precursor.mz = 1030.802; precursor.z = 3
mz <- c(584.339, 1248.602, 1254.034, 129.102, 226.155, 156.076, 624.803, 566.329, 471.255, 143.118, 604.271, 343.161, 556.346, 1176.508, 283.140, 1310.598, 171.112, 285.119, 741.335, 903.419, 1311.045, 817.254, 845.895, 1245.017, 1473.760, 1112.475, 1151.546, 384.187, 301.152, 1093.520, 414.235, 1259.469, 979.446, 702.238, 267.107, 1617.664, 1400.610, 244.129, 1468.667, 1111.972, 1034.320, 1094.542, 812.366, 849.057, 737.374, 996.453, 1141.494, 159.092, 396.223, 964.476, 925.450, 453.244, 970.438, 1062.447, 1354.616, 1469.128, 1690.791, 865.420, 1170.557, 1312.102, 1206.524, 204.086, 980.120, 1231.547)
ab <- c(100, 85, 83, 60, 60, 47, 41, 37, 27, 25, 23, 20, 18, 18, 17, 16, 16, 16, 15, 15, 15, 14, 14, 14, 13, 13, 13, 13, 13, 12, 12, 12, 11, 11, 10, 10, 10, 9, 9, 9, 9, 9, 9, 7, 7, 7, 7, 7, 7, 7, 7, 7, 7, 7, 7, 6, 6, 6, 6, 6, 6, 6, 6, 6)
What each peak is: b6 at 584.339, y11 at 1248.602, y22++ at 1254.034, PK internal at 226.155, y1 at 156.076, y11++ at 624.803, b6-H2O at 566.329, b5 at 471.255, a2 at 143.118, y5 at 604.271, b4 at 343.161, a6 at 556.346, b2 at 171.112, y2 at 285.119, y6 at 741.335, y16++ at 903.419, y15++ at 845.895, y22-H2O++ at 1245.017, y13 at 1473.760, y10 at 1151.546, y3 at 384.187, GDK internal at 301.152, GDKL internal at 414.235, PEC(cam)EAD internal at 702.238, y2-H2O at 267.107, b15 at 1617.664, b13 at 1400.610, DK internal at 244.129, y7 at 812.366, y13++ at 737.374, y18++ at 996.453, y8 at 925.450, b5-H2O at 453.244, b18++ at 970.438, y15 at 1690.791, b11 at 1170.557
Candidate peptides:
1. AVGDKLPEC(cam)EADDGC(cam)PKPPEIAHGYVEH	firm, 99%
Formula: C132H200N36O46S2
Monoisotopic mass: 3089.3859 Da
Intensity explained: 73%
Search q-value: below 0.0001
Protein match: Haptoglobin (HP, P00738)
Position in protein: 78-105
Species: Homo sapiens
Precursor neutral mass: 3089.384 Da

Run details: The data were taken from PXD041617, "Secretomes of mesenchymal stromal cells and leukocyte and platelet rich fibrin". Sample source (organism): Homo sapiens. The sample: material: L-PRF conditioned medium; extract: conditioned medium, 3 kDa ultrafiltration. Proteolytic enzyme: trypsin. MS2 spectra: HCD, acquired on LTQ Orbitrap Elite.